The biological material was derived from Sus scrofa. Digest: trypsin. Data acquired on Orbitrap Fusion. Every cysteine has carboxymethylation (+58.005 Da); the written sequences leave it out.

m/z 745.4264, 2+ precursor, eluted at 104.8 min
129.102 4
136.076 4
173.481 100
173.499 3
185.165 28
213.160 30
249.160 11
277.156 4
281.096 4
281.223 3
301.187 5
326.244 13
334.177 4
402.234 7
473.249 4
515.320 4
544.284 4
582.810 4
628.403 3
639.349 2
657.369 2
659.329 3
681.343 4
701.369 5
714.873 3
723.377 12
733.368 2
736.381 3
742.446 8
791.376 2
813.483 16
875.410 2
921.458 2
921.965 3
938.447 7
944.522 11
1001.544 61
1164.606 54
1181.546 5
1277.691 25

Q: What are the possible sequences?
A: VIIYGMANLLTGPK
How sure: 99%
Runners-up: nothing close

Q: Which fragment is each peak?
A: y1-H2O+ 129.102, imm. Y 136.076, a2+ 185.165, b2+ 213.160, int(IY-CO) 249.160, int(IY) 277.156, y3+ 301.187, b3+ 326.244, int(IYG) 334.177, y4+ 402.234, y5+ 515.320, y11++ 582.810, y6+ 628.403, y12++ 639.349, y7+ 742.446, y8+ 813.483, y9+ 944.522, y10+ 1001.544, y11+ 1164.606, y12+ 1277.691

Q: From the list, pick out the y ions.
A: y3, y4, y5, y6, y7, y8, y9, y10, y11 and y12.

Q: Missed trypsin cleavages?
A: Missed sites: 0.